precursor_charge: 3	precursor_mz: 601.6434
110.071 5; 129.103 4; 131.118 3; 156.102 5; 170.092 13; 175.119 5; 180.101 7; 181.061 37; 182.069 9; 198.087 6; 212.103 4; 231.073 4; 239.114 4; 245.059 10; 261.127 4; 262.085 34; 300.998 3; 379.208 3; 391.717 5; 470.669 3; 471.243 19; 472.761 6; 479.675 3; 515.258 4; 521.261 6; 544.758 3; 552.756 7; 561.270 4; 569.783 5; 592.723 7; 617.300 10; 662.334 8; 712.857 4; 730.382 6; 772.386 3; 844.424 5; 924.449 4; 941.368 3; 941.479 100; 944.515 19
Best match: LQHTPK(+72.02)EDLHTQQR (35%)
Measured neutral mass: 1801.908 Da
Fragment ions:
110.071 5 imm(H); 129.103 4 n/a; 131.118 3 n/a; 156.102 5 n/a; 170.092 13 n/a; 175.119 5 y1; 180.101 7 n/a; 181.061 37 n/a; 182.069 9 n/a; 198.087 6 n/a; 212.103 4 n/a; 231.073 4 n/a; 239.114 4 n/a; 245.059 10 n/a; 261.127 4 n/a; 262.085 34 n/a; 300.998 3 n/a; 379.208 3 b3; 391.717 5 y6^2+; 470.669 3 n/a; 471.243 19 n/a; 472.761 6 n/a; 479.675 3 n/a; 515.258 4 y4-NH3; 521.261 6 y12^3+; 544.758 3 n/a; 552.756 7 n/a; 561.270 4 n/a; 569.783 5 n/a; 592.723 7 n/a; 617.300 10 n/a; 662.334 8 y10^2+; 712.857 4 y11^2+; 730.382 6 n/a; 772.386 3 y12-H2O^2+; 844.424 5 n/a; 924.449 4 n/a; 941.368 3 n/a; 941.479 100 n/a; 944.515 19 n/a

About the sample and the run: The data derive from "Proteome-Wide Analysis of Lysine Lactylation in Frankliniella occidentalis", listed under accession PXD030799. Sample species: Frankliniella sp. BIOUG14947-G11. Conditions of this sample: material: whole insect; extract: anti-lactyllysine immunoaffinity enrichment. Proteolysis: trypsin. Peptides were fragmented with HCD and the spectra were recorded on Q Exactive HF.